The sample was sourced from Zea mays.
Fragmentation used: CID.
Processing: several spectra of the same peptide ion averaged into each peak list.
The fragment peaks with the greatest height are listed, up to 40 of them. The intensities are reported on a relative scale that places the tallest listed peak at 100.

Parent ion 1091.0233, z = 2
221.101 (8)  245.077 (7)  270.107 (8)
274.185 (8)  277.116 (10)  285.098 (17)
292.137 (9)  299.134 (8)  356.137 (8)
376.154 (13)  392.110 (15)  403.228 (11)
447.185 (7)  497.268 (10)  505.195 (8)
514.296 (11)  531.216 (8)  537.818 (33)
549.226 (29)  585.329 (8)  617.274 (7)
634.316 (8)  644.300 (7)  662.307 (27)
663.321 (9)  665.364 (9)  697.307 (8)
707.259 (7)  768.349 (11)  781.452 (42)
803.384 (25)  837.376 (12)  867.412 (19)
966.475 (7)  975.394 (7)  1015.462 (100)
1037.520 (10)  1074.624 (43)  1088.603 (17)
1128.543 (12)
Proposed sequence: M[Oxidation]HANLDYNPNVDPVAPLER [0.90]
Modified residues: oxidation on M1 | Elemental formula: C94H145N27O31S | Matched intensity: 19% | Protein: Beta-amylase (BMY1, P55005) | Protein positions: 439-457 | Species: Zea mays
Assignments:
221.101 (8) [b2-CH4SO]  245.077 (7) [?]  270.107 (8) [?]
274.185 (8) [?]  277.116 (10) [?]  285.098 (17) [b2]
292.137 (9) [b3-CH4SO]  299.134 (8) [?]  356.137 (8) [b3]
376.154 (13) [?]  392.110 (15) [?]  403.228 (11) [?]
447.185 (7) [?]  497.268 (10) [y4-NH3]  505.195 (8) [?]
514.296 (11) [y4]  531.216 (8) [?]  537.818 (33) [?]
549.226 (29) [?]  585.329 (8) [y5]  617.274 (7) [?]
634.316 (8) [?]  644.300 (7) [?]  662.307 (27) [?]
663.321 (9) [?]  665.364 (9) [?]  697.307 (8) [?]
707.259 (7) [?]  768.349 (11) [?]  781.452 (42) [y7]
803.384 (25) [?]  837.376 (12) [?]  867.412 (19) [?]
966.475 (7) [?]  975.394 (7) [b8]  1015.462 (100) [?]
1037.520 (10) [?]  1074.624 (43) [?]  1088.603 (17) [?]
1128.543 (12) [?]